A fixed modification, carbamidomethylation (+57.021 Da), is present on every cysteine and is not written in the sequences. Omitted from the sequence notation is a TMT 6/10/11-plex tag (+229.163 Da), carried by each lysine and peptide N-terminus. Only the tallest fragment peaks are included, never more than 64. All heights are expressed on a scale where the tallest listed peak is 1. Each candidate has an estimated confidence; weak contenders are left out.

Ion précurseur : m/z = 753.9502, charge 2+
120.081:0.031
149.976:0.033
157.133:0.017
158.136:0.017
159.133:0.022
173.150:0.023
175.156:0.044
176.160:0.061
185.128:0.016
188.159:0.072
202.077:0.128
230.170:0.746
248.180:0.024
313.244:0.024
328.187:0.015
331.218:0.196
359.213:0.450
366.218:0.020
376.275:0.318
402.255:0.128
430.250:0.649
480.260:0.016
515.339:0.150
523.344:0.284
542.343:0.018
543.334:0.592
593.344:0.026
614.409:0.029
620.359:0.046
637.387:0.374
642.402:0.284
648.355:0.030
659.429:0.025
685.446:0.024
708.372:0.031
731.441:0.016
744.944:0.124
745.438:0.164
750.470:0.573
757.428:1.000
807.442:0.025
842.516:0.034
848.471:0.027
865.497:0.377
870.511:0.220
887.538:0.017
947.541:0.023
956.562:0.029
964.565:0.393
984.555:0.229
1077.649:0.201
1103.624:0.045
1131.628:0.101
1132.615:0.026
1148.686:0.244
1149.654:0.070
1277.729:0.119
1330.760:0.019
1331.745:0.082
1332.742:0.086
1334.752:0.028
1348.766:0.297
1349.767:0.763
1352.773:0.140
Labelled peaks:
120.081 → immonium F
157.133 → internal-AI-CO
185.128 → internal-AI
230.170 → tag ion
328.187 → internal-IVD
331.218 → a1
359.213 → b1
376.275 → y1
402.255 → a2
430.250 → b2
515.339 → a3
523.344 → y2
543.334 → b3
614.409 → a4
620.359 → y3-NH3
637.387 → y3
642.402 → b4
744.944 → prec-H2O^2+
745.438 → prec-NH3^2+
750.470 → y4
757.428 → b5
842.516 → a6
848.471 → y5-NH3
865.497 → y5
870.511 → b6
947.541 → y6-NH3
956.562 → a7
964.565 → y6
984.555 → b7
1077.649 → y7
1103.624 → a8
1131.628 → b8
1148.686 → y8
Best match: EAIVDINFK (prob. 99%)
Modifications: only the fixed ones | Molecular formula: C64[13C]8H117N13[15N]2O19 | Matched intensity: 78% | Cleavages seen: 8 of 8 | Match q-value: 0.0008 | Stretches of unproven order: none

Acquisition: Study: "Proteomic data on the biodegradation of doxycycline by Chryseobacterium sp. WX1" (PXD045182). Sample origin: Chryseobacterium sp. P567. Recorded for this sample: strain: WX1; material: cells; time: 24 h; medium: doxycycline degradation medium. Enzyme: trypsin. Run on Orbitrap Exploris 480, fragmented with HCD.